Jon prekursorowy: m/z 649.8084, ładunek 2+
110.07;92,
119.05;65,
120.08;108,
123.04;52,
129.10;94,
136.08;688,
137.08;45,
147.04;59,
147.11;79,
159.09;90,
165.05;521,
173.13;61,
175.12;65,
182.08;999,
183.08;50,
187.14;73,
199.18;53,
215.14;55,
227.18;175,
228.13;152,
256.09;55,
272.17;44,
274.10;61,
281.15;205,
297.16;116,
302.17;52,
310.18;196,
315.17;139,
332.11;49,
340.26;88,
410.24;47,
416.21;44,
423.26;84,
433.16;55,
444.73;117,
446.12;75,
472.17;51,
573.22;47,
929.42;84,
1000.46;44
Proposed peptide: unidentified
Precursor neutral mass: 1297.602 Da

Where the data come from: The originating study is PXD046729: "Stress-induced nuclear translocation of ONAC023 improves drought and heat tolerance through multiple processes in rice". The biological source of the sample is Oryza sativa. Recorded for this sample: strain: Zhonghua 11 (japonica); material: seedlings; extract: anti-FLAG immunoprecipitation, in-gel trypsin digest. The mass spectrometer was LTQ Orbitrap Velos. Fragment m/z values are accurate only to about 0.5.